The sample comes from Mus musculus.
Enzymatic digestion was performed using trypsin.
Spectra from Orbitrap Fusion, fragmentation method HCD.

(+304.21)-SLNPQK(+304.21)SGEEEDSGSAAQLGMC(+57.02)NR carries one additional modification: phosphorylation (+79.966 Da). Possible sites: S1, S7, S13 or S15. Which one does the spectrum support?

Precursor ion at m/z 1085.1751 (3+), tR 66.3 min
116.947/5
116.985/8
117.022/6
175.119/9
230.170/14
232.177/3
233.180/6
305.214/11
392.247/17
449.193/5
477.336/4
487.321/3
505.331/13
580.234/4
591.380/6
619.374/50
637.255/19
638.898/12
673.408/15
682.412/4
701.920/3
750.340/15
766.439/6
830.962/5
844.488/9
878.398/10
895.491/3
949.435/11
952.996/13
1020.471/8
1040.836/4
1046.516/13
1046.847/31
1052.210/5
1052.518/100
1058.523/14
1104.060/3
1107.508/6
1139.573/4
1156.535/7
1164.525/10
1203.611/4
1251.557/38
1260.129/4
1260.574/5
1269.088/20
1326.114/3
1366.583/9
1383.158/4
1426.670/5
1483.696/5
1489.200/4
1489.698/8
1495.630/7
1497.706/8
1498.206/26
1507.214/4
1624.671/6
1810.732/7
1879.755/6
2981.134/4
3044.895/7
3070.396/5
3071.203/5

The ions b1 at 392.247, b2 at 505.331 and b3 at 619.374 fit S7 and not S1. Fits S7, not S13: y12 at 1251.557, y14 at 1495.630 and y17 at 1810.732. For y11 at 1164.525, y12 at 1251.557 and y17 at 1810.732, S7 gives a match and placement on S15 gives none. Modified at S7: (+304.21)-SLNPQK(+304.21)S(+79.97)GEEEDSGSAAQLGMC(+57.02)NR.

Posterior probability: 99%
Ions assigned: y1 +R 175.12; y3 +C(+57.02)N 449.19; y4 +M 580.23; y5 +G 637.26; y6 +L 750.34; y7 +Q 878.40; y8 +A 949.44; y9 +A 1020.47; y10 +S 1107.51; y11 +G 1164.53; y12 +S 1251.56; y13 +D 1366.58; y14 +E 1495.63; y15 +E 1624.67; y17 +GE 1810.73; b1 +(+304.21)-S 392.25; b2 +L 505.33; b3 +N 619.37; b5 +PQ 844.49; b6^2+ +K(+304.21) 638.90; y18-H3PO4 1879.76; y19-H3PO4^2+ 1156.54; y21-H3PO4^2+ 1269.09; y22-H3PO4^2+ 1326.11; b2-H2O 487.32; b7-H3PO4^2+ 673.41; b8-H3PO4^2+ 701.92; b9-H3PO4^2+ 766.44; b10-H3PO4^2+ 830.96; b11-H3PO4^2+ 895.49; b12-H3PO4^2+ 953.00; b16-H3PO4^2+ 1104.06; b17-H3PO4^2+ 1139.57; b18-H3PO4^2+ 1203.61; a2 477.34; a3 591.38; precursor-H3PO4^3+ 1052.52; intact tag 305.21